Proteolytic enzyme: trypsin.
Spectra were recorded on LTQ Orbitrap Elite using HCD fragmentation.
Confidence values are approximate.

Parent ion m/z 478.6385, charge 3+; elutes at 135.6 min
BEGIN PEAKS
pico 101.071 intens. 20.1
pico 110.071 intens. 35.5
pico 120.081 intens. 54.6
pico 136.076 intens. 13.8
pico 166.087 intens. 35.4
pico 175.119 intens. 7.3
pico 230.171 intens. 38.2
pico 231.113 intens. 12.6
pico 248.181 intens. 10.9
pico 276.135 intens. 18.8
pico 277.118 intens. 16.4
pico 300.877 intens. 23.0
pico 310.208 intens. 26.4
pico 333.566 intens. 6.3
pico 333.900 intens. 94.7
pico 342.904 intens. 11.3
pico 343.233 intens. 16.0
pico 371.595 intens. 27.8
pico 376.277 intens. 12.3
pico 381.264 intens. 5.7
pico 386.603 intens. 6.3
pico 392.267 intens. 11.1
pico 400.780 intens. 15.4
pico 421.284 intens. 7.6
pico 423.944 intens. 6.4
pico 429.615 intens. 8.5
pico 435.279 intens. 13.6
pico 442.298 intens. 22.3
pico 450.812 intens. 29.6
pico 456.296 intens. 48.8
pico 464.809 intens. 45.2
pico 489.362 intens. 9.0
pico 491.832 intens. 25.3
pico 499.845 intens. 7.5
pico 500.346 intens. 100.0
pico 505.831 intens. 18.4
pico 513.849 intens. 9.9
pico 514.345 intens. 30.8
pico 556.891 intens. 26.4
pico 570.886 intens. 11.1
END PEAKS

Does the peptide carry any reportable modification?
Yes. To be listed: a TMT 6/10/11-plex tag on the N-terminus and a TMT 6/10/11-plex tag on K2.

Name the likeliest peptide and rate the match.
[TMT6plex]-RK[TMT6plex]GQVIQF (0.99)

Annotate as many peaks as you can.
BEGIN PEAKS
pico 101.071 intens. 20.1 imm(Q)
pico 110.071 intens. 35.5 unassigned
pico 120.081 intens. 54.6 imm(F)
pico 136.076 intens. 13.8 unassigned
pico 166.087 intens. 35.4 y1
pico 175.119 intens. 7.3 unassigned
pico 230.171 intens. 38.2 intact tag
pico 231.113 intens. 12.6 unassigned
pico 248.181 intens. 10.9 unassigned
pico 276.135 intens. 18.8 y2-H2O
pico 277.118 intens. 16.4 y2-NH3
pico 300.877 intens. 23.0 unassigned
pico 310.208 intens. 26.4 unassigned
pico 333.566 intens. 6.3 unassigned
pico 333.900 intens. 94.7 unassigned
pico 342.904 intens. 11.3 unassigned
pico 343.233 intens. 16.0 unassigned
pico 371.595 intens. 27.8 unassigned
pico 376.277 intens. 12.3 unassigned
pico 381.264 intens. 5.7 unassigned
pico 386.603 intens. 6.3 unassigned
pico 392.267 intens. 11.1 b3-NH3^2
pico 400.780 intens. 15.4 b3^2
pico 421.284 intens. 7.6 unassigned
pico 423.944 intens. 6.4 unassigned
pico 429.615 intens. 8.5 unassigned
pico 435.279 intens. 13.6 unassigned
pico 442.298 intens. 22.3 unassigned
pico 450.812 intens. 29.6 unassigned
pico 456.296 intens. 48.8 b4-NH3^2
pico 464.809 intens. 45.2 b4^2
pico 489.362 intens. 9.0 unassigned
pico 491.832 intens. 25.3 unassigned
pico 499.845 intens. 7.5 unassigned
pico 500.346 intens. 100.0 unassigned
pico 505.831 intens. 18.4 b5-NH3^2
pico 513.849 intens. 9.9 unassigned
pico 514.345 intens. 30.8 b5^2
pico 556.891 intens. 26.4 unassigned
pico 570.886 intens. 11.1 b6^2
END PEAKS

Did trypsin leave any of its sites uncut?
2 found, after R1 and K2.